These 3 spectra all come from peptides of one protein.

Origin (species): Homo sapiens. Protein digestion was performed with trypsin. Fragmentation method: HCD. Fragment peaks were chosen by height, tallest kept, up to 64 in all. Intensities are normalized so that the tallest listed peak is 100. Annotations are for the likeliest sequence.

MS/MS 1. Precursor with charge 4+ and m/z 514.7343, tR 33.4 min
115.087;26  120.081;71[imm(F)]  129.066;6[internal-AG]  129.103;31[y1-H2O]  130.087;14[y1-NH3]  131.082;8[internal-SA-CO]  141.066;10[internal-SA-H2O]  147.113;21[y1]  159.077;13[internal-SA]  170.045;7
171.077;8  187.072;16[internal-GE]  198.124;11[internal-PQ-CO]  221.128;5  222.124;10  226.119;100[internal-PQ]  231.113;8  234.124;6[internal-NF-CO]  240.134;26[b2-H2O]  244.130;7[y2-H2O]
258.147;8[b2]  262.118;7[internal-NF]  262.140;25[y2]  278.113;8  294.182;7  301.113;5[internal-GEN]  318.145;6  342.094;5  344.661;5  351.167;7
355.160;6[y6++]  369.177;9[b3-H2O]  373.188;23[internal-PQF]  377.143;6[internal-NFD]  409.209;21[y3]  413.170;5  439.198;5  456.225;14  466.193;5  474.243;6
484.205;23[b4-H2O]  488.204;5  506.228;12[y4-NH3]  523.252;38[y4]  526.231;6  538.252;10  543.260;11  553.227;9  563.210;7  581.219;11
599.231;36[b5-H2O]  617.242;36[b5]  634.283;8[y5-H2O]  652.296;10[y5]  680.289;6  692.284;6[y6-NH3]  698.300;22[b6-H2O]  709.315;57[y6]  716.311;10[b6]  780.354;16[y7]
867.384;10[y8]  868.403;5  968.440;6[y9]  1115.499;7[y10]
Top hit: EKEDDVPQFTSAGENFDK
Certainty: 99%
Lower-ranked matches: -

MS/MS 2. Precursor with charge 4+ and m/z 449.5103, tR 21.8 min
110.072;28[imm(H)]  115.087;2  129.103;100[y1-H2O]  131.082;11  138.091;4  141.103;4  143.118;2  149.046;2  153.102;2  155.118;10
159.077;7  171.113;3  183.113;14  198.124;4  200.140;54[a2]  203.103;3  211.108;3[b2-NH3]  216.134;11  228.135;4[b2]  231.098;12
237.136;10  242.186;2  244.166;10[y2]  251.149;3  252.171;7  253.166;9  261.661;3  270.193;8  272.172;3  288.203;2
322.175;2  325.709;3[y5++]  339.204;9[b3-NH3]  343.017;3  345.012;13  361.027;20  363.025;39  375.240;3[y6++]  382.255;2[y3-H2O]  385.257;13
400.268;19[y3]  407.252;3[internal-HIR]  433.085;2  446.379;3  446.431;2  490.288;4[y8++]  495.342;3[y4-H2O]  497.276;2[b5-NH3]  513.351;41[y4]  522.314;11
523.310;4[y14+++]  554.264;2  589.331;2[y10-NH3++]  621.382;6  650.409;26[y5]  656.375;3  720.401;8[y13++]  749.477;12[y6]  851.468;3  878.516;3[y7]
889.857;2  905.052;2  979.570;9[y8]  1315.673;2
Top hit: NLKSASSKTEVHIRPK
Certainty: 99%
Lower-ranked matches: -

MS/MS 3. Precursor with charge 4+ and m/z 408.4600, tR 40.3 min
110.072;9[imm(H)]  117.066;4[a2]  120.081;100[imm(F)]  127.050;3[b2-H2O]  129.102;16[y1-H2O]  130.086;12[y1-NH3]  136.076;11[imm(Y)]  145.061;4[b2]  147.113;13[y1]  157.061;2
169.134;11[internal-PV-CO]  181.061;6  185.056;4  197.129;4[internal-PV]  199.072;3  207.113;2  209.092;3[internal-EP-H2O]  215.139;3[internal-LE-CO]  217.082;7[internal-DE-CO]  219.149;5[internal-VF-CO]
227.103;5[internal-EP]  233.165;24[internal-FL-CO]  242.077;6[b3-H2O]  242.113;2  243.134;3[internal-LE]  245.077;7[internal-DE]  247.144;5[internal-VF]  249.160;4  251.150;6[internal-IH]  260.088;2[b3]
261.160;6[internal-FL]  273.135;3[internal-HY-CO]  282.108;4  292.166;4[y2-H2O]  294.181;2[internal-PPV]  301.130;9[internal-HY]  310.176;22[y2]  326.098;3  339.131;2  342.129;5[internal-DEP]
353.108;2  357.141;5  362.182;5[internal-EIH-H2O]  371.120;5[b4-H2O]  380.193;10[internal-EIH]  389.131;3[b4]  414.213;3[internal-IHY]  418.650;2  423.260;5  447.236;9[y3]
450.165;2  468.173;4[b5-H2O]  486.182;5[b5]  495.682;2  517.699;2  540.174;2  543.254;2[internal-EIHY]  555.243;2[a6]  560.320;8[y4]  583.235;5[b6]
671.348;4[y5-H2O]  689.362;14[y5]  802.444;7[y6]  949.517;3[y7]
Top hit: GSDEPPVFLEIHYK
Certainty: 99%
Lower-ranked matches: -

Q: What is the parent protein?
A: Cytosol aminopeptidase (LAP3, P28838).

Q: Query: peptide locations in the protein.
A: EKEDDVPQFTSAGENFDK (44-61), NLKSASSKTEVHIRPK (222-237), GSDEPPVFLEIHYK (254-267).

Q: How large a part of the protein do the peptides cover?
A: 48 of 519 residues covered (9%).